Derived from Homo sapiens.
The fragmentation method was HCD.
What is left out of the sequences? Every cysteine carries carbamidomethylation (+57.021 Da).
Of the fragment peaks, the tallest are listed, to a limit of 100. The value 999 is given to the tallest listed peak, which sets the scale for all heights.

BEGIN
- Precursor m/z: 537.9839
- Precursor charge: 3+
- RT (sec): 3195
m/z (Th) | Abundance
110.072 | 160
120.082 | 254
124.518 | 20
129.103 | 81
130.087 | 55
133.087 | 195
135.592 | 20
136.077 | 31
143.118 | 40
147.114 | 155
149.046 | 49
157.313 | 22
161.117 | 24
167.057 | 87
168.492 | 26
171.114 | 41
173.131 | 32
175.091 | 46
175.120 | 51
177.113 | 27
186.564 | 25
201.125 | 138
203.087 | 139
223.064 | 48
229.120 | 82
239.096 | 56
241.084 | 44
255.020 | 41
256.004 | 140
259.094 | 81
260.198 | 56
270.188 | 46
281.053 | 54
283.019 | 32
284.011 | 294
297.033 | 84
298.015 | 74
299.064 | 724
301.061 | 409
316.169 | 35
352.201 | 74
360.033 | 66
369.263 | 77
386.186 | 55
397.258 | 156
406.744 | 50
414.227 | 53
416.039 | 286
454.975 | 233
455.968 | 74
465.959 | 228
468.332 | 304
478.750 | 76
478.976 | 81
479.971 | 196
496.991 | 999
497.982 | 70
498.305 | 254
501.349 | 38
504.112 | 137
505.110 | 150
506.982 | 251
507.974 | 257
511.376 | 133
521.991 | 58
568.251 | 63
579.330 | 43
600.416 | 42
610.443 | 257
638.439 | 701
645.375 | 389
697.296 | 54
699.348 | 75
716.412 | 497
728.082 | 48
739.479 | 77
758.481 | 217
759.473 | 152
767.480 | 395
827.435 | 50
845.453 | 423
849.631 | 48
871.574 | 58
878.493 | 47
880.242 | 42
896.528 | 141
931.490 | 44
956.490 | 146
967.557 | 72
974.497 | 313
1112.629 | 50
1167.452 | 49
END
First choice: RLVVAVEEAFTHIK, probability 0.99
Modified residues: none; Calculated mass: 1610.9144 Da; Precursor error: +9.6 ppm; Precursor neutral mass: 1610.930 Da; Order taken from the database: R1-V3, A5-V6
Identified fragments: 110.072: imm. H; 120.082: imm. F; 129.103: y1-H2O; 130.087: y1-NH3; 147.114: y1; 260.198: y2; 352.201: internal THI; 369.263: b3; 386.186: internal FTH; 397.258: y3; 414.227: y7-H2O^2; 468.332: b4; 478.750: y8-H2O^2; 498.305: y4; 610.443: a6; 638.439: b6; 645.375: y5; 716.412: y6; 767.480: b7; 845.453: y7; 896.528: b8; 956.490: y8-H2O; 967.557: b9; 974.497: y8